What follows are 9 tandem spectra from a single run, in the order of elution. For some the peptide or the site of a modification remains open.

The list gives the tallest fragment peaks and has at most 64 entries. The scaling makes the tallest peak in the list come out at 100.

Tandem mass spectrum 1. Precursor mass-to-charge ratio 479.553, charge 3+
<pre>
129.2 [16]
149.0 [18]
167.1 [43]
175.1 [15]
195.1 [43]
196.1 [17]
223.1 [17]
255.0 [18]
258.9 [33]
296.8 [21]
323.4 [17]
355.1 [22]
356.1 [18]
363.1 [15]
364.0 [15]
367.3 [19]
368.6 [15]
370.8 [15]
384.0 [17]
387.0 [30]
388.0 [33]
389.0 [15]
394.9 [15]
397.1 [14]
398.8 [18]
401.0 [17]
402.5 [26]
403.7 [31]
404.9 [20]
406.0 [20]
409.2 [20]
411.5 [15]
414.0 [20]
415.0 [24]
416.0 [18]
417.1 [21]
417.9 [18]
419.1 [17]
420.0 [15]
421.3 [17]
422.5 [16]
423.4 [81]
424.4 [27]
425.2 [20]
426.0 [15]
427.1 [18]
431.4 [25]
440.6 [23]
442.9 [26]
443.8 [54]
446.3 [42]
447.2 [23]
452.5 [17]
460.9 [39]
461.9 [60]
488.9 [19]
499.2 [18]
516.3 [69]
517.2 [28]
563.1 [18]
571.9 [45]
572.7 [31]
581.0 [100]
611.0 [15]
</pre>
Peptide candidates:
* EM[Oxidation]EGESLEANRR: 0.95
Intensity explained: 18%
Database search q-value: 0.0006
Peaks accounted for: 175.1 y1, 423.4 y7 2+, 516.3 y4, 517.2 y4 isotope, 581.0 y10 2+

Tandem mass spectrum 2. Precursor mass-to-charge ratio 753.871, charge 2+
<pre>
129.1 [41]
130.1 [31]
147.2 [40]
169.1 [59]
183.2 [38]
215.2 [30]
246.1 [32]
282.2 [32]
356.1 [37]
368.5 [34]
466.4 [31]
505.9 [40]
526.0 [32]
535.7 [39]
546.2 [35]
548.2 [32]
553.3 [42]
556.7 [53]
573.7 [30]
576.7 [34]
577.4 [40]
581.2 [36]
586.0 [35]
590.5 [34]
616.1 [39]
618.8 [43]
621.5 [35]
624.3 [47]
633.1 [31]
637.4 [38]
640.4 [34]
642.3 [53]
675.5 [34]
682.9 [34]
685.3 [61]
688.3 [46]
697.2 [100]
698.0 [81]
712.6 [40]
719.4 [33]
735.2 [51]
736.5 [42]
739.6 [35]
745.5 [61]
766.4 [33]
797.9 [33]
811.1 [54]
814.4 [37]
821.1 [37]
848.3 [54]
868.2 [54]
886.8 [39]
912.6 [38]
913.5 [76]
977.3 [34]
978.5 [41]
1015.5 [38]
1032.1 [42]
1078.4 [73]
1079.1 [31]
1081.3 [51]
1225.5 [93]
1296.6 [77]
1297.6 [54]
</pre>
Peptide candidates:
* LPAFTEEESEQVK: 0.99
Intensity explained: 23%
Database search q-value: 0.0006
Peaks accounted for: 129.1 y1-H2O, 147.2 y1, 183.2 a2, 246.1 y2, 282.2 b3, 590.5 y5, 719.4 y6, 848.3 y7, 977.3 y8, 1078.4 y9, 1225.5 y10, 1296.6 y11, 1297.6 y11 isotope

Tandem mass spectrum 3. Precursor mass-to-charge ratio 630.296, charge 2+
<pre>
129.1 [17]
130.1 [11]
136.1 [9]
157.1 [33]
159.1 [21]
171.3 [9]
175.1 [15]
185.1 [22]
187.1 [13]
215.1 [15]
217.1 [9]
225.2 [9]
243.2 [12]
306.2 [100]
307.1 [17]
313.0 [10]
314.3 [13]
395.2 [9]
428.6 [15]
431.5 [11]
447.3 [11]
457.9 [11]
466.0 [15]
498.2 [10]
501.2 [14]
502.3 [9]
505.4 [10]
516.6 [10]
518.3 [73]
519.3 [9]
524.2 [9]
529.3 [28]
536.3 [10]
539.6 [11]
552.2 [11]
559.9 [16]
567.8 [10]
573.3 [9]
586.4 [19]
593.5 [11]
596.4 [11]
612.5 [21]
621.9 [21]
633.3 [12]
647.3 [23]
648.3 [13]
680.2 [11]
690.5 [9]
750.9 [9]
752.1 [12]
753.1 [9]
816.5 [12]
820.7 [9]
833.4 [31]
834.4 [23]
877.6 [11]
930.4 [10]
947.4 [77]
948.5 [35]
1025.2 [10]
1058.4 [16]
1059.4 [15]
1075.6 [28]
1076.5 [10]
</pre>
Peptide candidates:
* ALQNWEPDMR: 0.99
Intensity explained: 46%
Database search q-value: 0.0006
Peaks accounted for: 157.1 a2, 159.1 imm. W, 175.1 y1, 185.1 b2, 306.2 y2, 501.2 y4-NH3, 518.3 y4, 519.3 y4 isotope, 647.3 y5, 833.4 y6, 930.4 y7-NH3, 947.4 y7, 948.5 y7 isotope, 1058.4 y8-NH3, 1075.6 y8, 1076.5 y8 isotope

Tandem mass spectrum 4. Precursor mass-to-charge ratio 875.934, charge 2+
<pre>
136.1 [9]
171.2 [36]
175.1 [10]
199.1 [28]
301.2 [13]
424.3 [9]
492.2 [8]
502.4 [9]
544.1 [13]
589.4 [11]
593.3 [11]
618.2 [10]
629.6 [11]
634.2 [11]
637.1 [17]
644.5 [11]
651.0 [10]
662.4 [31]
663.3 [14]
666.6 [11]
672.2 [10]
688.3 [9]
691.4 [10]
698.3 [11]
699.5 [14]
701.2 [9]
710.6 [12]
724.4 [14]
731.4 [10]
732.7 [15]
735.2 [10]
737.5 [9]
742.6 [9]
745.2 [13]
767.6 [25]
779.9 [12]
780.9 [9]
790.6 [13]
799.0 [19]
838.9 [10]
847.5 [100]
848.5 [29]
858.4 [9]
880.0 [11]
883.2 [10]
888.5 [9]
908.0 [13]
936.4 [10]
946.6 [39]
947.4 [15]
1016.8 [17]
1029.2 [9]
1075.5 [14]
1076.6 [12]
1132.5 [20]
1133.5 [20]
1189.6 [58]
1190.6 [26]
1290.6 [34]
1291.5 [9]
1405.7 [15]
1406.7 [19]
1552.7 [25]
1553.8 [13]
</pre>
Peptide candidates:
* VVFDTGGEVGQGIETSR: 0.99
Intensity explained: 50%
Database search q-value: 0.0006
Peaks accounted for: 171.2 a2, 175.1 y1, 199.1 b2, 424.3 y8 2+, 492.2 y4, 662.4 y6, 663.3 y6 isotope, 847.5 y8, 848.5 y8 isotope, 946.6 y9, 947.4 y9 isotope, 1075.5 y10, 1132.5 y11, 1189.6 y12, 1190.6 y12 isotope, 1290.6 y13, 1291.5 y13 isotope, 1405.7 y14, 1552.7 y15, 1553.8 y15 isotope

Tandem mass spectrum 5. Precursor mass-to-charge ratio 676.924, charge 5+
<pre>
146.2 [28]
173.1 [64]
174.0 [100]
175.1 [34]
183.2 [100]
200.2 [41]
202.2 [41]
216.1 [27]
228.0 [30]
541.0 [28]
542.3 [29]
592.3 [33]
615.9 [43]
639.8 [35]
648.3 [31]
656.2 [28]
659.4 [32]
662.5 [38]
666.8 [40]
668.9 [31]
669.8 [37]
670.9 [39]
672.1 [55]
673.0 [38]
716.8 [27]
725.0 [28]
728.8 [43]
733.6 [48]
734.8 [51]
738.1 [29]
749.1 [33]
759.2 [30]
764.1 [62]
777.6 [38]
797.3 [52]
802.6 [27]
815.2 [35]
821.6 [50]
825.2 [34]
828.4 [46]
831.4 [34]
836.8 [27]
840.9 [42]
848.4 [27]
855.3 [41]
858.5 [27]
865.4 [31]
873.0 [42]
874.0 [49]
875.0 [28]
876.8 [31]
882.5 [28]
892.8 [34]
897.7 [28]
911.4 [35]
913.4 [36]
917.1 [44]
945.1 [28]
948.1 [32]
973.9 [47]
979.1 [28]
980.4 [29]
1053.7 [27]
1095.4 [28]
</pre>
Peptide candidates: not identified

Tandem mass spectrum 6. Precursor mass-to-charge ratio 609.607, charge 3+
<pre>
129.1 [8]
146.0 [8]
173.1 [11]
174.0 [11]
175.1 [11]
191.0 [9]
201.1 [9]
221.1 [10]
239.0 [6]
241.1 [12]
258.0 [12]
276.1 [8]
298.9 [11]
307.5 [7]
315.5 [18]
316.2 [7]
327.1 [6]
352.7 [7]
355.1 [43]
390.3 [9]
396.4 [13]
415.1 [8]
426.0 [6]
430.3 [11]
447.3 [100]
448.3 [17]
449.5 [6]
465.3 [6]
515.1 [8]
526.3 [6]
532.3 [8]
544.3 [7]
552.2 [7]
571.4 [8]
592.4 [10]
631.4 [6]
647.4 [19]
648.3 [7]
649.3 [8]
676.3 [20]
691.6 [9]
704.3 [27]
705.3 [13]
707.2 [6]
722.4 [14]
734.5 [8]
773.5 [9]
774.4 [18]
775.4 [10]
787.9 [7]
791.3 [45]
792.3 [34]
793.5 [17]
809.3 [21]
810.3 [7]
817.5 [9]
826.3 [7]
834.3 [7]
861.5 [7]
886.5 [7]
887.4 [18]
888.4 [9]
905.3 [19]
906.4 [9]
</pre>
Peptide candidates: unassigned

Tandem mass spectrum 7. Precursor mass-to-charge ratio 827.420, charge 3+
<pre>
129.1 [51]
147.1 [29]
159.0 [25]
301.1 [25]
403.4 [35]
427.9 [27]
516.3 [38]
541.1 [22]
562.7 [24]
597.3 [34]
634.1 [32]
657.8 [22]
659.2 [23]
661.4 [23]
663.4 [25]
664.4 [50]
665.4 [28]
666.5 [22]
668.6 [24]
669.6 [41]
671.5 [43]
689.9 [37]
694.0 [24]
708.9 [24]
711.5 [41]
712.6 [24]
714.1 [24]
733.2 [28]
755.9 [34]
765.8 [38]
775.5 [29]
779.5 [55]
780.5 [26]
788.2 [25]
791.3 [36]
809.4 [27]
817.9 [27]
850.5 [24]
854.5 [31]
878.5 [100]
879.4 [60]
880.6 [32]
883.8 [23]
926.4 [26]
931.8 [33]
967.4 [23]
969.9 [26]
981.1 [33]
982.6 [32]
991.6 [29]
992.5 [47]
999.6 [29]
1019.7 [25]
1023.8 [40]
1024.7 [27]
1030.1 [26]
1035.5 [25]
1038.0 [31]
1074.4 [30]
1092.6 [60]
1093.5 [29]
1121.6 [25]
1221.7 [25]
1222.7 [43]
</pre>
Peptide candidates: unknown

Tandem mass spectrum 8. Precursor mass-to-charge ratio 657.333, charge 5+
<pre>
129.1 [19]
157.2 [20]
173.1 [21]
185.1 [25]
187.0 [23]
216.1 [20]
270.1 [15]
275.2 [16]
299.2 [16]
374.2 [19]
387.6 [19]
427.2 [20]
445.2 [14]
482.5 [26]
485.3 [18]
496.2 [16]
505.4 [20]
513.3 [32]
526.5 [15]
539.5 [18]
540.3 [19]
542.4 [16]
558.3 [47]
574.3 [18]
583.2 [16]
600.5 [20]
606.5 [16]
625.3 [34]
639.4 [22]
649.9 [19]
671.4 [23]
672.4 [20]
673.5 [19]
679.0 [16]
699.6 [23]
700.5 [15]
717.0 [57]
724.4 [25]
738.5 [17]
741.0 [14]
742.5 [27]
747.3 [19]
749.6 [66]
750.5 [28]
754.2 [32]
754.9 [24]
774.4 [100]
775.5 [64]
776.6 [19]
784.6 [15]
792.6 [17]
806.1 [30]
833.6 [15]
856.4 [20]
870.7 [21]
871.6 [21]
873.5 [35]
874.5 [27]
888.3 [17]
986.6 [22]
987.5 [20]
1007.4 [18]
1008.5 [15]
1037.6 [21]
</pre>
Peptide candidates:
* LAGGAGMILANTAESGEELTADSHLVPATMVGAK: 0.99
Intensity explained: 39%
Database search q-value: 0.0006
Peaks accounted for: 129.1 y1-H2O, 157.2 a2, 185.1 b2, 275.2 y3, 299.2 b4, 374.2 y4, 427.2 b6, 505.4 y5, 540.3 b7-H2O, 558.3 b7, 671.4 b8, 749.6 y15 2+, 774.4 y8, 775.5 y8 isotope, 784.6 b9, 806.1 y16 2+, 870.7 y17 2+, 873.5 y9, 986.6 y10

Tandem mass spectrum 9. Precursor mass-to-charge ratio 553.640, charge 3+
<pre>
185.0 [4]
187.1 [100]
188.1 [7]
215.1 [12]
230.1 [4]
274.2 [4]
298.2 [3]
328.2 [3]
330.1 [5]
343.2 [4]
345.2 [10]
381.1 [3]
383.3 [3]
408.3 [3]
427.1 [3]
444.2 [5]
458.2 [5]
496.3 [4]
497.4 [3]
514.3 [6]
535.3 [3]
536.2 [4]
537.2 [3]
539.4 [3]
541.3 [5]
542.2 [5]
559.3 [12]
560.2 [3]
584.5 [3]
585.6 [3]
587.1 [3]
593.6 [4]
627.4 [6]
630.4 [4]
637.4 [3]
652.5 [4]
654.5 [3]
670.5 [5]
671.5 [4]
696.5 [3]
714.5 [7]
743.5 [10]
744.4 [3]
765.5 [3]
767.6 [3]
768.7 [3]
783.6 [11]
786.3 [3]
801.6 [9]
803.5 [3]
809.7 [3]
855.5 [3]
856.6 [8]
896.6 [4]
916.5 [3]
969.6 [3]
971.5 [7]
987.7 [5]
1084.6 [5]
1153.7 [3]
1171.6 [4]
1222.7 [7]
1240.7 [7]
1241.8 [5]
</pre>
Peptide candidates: not identified

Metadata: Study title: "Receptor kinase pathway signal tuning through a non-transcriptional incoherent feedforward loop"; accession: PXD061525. Material from Arabidopsis thaliana was analysed. The study asks how CLE45 peptide signalling through the receptor kinase BAM3 regulates its downstream effector MAKR5 in Arabidopsis vascular development. MAKR5-GFP was immunoprecipitated from wild-type or bam3-2 backgrounds after mock or CLE45 treatment in three experiments (roots, seedlings, VISUAL-assay cotyledons). Interactors and MAKR5 phosphorylation were analysed by LC-MS/MS. Recorded for this sample: treatment: CLE45 peptide; material: cotyledons (VISUAL assay); dose: 100 nM; time: 30 min treatment; extract: anti-GFP immunoprecipitate, MAKR5 gel band 60-100 kDa. The protein sample was treated with trypsin for digestion. The spectra were recorded on Orbitrap Fusion. Expect fragment mass errors of up to 0.5 m/z.